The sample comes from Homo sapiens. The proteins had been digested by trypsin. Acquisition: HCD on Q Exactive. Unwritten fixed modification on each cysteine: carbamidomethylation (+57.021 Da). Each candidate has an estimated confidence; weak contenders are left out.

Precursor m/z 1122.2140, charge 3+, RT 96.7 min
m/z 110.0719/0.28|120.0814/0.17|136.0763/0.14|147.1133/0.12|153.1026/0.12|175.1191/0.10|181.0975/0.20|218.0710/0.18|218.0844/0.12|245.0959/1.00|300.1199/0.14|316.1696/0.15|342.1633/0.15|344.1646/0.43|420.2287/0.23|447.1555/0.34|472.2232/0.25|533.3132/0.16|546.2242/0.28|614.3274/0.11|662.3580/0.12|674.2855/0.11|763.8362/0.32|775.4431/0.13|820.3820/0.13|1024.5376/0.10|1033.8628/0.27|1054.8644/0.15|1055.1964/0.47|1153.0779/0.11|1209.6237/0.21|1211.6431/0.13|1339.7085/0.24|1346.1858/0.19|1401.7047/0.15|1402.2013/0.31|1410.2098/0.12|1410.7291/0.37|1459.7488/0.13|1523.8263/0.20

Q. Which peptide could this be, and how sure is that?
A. SDPM(+15.99)VQCIIEESGEHIIAGAGELHLEICLK
P(correct): 99%
Competing matches: nothing close

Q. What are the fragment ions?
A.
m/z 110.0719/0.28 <immonium H>|120.0814/0.17 <?>|136.0763/0.14 <?>|147.1133/0.12 <y1>|153.1026/0.12 <?>|175.1191/0.10 <?>|181.0975/0.20 <?>|218.0710/0.18 <?>|218.0844/0.12 <?>|245.0959/1.00 <internal PM(+15.99)>|300.1199/0.14 <b3>|316.1696/0.15 <?>|342.1633/0.15 <?>|344.1646/0.43 <internal PM(+15.99)V>|420.2287/0.23 <y3>|447.1555/0.34 <b4>|472.2232/0.25 <internal PM(+15.99)VQ>|533.3132/0.16 <y4>|546.2242/0.28 <b5>|614.3274/0.11 <?>|662.3580/0.12 <y5>|674.2855/0.11 <b6>|763.8362/0.32 <?>|775.4431/0.13 <y6>|820.3820/0.13 <?>|1024.5376/0.10 <?>|1033.8628/0.27 <?>|1054.8644/0.15 <y28³⁺>|1055.1964/0.47 <y28³⁺+i>|1153.0779/0.11 <y21²⁺>|1209.6237/0.21 <y22²⁺>|1211.6431/0.13 <y10>|1339.7085/0.24 <y12>|1346.1858/0.19 <y24²⁺>|1401.7047/0.15 <y25-NH3²⁺>|1402.2013/0.31 <y25-NH3²⁺+i>|1410.2098/0.12 <y25²⁺>|1410.7291/0.37 <?>|1459.7488/0.13 <y26²⁺>|1523.8263/0.20 <y14>